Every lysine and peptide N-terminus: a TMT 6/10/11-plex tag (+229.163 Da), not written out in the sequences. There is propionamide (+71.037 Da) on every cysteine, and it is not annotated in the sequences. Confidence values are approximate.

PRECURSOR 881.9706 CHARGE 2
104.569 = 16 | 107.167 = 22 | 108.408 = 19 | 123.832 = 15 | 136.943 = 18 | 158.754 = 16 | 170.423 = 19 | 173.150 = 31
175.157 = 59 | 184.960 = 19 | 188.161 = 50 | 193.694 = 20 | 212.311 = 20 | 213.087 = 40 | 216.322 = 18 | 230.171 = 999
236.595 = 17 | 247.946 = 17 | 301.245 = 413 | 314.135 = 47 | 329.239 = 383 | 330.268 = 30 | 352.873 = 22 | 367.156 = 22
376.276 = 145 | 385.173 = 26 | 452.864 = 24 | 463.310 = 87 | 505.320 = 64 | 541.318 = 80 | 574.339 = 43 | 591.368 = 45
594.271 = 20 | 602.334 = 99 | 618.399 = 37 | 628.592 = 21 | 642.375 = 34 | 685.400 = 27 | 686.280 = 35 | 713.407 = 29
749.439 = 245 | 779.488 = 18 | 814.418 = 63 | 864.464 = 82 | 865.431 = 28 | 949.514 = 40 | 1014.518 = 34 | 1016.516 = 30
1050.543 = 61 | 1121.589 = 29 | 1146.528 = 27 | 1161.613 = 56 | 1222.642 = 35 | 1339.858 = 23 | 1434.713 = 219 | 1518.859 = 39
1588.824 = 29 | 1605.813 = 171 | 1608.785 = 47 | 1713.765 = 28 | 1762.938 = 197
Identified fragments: 376.276 = y1 +K, 463.310 = y2 +S, 591.368 = y3 +Q, 749.439 = y5 +GT, 864.464 = y6 +D, 1050.543 = y7 +W, 1121.589 = y8 +A, 1222.642 = y9 +T, 1434.713 = y11 +PD, 329.239 = b1 +V, 541.318 = b3 +PD, 642.375 = b4 +T, 713.407 = b5 +A, 1014.518 = b7 +WD, 574.339 = y3-NH3, 301.245 = a1, 1762.938 = prec, 213.087 = int PD, 314.135 = int PDT, 385.173 = int PDTA, 686.280 = int PDTAWD, 230.171 = whole tag
Matches:
1) VPDTAWDGTQSK (prob. 99%)
Modified residues: only the fixed ones | Error: -2.1 ppm | Cleavages seen: 9 of 11 | Protein: Spectrin beta chain (Sptbn2, Q68FG2) | Organism: Mus musculus | Observed mass: 1761.927 Da | Residues whose order the peaks leave open: P2-D3, G8-T9

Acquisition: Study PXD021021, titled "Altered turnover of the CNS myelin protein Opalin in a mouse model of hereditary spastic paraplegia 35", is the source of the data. organism=Mus musculus. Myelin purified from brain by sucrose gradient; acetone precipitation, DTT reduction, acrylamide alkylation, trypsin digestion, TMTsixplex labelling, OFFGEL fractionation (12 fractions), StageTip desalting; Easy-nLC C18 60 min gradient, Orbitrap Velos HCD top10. The sample: material: brain myelin; mixed conditions: wild type and FA2H knockout at 6, 13 and 17 months. Cleavage enzyme: trypsin. The spectra were recorded on LTQ Orbitrap Velos. Fragments with a clear isotope pattern were recalculated as singly charged ions.